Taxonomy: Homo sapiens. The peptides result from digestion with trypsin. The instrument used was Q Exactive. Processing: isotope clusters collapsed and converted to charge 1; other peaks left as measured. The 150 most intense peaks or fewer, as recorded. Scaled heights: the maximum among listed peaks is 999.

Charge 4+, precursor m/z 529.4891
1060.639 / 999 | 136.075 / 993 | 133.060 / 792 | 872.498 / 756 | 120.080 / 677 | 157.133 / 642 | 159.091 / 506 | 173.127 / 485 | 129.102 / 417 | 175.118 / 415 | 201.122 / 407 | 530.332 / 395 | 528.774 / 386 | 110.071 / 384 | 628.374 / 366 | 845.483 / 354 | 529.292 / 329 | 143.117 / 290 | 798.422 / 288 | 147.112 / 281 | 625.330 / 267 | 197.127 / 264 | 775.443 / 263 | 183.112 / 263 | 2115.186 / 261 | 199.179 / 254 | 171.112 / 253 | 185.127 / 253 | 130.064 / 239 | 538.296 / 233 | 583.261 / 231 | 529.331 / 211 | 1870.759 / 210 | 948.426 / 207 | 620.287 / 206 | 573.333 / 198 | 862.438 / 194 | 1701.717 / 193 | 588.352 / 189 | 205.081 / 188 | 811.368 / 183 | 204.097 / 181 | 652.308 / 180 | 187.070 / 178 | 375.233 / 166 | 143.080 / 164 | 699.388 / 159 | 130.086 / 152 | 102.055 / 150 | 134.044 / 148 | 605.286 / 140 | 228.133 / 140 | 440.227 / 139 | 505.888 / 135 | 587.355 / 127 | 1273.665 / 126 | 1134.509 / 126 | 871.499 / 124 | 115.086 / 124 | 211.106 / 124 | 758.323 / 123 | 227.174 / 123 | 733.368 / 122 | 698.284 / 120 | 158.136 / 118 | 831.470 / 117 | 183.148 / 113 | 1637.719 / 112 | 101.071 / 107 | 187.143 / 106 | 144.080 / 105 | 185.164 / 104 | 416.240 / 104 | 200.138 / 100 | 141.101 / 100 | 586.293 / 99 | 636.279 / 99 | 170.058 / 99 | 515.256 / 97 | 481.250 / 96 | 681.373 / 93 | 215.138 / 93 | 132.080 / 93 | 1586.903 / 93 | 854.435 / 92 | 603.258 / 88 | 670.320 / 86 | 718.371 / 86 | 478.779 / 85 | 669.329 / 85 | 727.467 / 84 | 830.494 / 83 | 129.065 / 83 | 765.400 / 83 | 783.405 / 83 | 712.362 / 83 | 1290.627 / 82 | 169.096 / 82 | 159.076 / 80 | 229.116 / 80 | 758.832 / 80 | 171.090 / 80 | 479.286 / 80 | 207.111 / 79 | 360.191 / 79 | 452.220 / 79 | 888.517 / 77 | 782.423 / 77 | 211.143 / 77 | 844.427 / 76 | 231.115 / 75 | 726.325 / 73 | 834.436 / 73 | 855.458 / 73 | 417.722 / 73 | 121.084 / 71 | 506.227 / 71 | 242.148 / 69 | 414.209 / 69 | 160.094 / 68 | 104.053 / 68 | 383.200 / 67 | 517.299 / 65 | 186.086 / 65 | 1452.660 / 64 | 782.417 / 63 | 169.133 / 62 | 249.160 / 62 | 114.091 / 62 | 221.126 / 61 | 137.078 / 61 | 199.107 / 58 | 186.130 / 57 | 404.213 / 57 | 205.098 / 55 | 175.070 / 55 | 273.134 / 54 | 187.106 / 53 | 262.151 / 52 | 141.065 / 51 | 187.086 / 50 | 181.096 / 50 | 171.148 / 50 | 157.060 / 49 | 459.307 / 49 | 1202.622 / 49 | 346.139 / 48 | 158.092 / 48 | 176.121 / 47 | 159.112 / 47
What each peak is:
102.055,immonium E
104.053,immonium M
110.071,immonium H
136.075,immonium Y
137.078,immonium Y iso1
158.092,y1-NH3
159.091,immonium W
160.094,immonium W iso1
175.118,y1
176.121,y1 iso1
200.138,a2
211.106,b2-NH3
228.133,b2
414.209,b3
452.220,y3
505.888,y11+++
506.227,y11+++ iso1
583.261,y4
636.279,y9++
698.284,y5
726.325,y11-CH4SO++
758.323,y11++
758.832,y11++ iso1
811.368,y6
948.426,y7
1134.509,y8
1637.719,y13-CH4SO
1701.717,y13
1870.759,y14-NH3
Likeliest peptide: LNWGEPM[Oxidation]HWHLDMYNR
How sure: almost certain, 99%
Alternatives: none in contention
Formula: C95H131N27O25S2 | Share of listed intensity explained: 21% | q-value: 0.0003 | Source protein: NADH dehydrogenase [ubiquinone] 1 beta subcomplex subunit 8, mitochondrial (NDUFB8, O95169) | Protein positions: 99-114 | Taxon: Homo sapiens